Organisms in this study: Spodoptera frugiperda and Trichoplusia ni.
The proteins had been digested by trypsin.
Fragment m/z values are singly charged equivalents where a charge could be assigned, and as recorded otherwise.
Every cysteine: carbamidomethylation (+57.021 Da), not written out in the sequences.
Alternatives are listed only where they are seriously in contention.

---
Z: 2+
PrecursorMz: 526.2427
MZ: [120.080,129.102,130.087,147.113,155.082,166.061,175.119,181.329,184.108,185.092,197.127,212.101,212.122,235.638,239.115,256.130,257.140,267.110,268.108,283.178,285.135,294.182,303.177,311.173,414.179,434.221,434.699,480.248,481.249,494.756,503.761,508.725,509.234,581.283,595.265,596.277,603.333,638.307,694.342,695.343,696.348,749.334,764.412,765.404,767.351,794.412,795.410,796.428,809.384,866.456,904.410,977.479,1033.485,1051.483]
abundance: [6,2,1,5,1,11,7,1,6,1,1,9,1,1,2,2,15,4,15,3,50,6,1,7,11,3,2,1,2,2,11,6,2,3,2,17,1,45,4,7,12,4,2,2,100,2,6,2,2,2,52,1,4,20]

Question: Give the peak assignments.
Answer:
* 175.119 = y1 +R
* 303.177 = y3 +GA
* 434.221 = y4 +M
* 581.283 = y5 +F
* 638.307 = y6 +G
* 767.351 = y7 +E
* 904.410 = y8 +H
* 285.135 = b2 +FH
* 414.179 = b3 +E
* 749.334 = y7-H2O
* 257.140 = a2
* 1051.483 = p
* 239.115 = int HE-CO
* 267.110 = int HE
* 120.080 = immonium F

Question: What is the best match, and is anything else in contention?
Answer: FHEGFMGAR
Certainty: 99%